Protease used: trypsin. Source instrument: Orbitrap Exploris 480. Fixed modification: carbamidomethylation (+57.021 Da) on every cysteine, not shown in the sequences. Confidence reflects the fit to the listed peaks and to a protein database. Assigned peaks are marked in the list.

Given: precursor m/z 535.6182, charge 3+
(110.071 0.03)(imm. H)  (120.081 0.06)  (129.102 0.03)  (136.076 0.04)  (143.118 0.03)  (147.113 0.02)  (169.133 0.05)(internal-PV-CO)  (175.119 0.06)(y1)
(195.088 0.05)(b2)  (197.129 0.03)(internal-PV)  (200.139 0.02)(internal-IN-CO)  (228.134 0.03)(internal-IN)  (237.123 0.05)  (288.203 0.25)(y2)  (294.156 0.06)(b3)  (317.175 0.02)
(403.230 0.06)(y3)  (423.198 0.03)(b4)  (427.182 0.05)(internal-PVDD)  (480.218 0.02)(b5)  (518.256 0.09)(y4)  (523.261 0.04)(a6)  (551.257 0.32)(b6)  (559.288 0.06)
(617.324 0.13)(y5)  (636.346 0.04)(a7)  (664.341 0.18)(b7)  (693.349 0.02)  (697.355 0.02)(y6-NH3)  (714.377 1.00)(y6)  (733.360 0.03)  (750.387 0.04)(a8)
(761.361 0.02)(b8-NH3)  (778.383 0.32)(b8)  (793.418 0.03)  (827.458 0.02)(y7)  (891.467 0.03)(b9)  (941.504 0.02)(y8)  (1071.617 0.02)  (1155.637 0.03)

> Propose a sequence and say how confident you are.
GHVEGAINIPVDDLR (0.99)